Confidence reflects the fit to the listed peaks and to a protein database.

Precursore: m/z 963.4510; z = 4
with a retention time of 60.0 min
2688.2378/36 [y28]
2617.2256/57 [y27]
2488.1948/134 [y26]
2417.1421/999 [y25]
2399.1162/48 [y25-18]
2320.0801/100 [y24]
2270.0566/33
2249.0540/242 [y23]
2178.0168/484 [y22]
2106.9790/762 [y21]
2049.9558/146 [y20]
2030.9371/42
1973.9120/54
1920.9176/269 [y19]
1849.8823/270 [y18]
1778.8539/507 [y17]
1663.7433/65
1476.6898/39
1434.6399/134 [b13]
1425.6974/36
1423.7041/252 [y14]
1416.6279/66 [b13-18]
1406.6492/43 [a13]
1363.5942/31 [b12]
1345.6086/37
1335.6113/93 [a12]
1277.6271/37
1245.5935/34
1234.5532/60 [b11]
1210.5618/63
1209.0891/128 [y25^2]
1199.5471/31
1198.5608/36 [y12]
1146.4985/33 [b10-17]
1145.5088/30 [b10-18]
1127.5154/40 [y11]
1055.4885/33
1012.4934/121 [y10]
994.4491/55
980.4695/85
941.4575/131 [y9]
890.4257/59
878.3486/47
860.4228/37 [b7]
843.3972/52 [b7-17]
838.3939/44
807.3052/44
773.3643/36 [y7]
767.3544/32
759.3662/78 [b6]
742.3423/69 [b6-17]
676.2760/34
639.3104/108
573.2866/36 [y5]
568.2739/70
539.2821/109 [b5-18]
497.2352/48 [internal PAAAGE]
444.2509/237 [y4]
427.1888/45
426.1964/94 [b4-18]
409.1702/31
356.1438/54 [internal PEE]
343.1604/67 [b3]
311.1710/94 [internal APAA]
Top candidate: DNLTLW[+15.9949]TSSEAEAPAAAGEAAPEEPKADAPAAEEPKAE
Estimated confidence: leaning
Measured neutral mass: 3849.775 Da

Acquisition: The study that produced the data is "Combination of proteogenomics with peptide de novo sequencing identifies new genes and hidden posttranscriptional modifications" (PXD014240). The origin of the sample is Sordaria macrospora. Recorded for this sample: strain: R19027 (wild type); genotype: wild type; genome: PRJNA391581; material: mycelium; time: 7 days; medium: BMM liquid medium; method: trypsin digestion, pH 8. The peptides result from digestion with trypsin.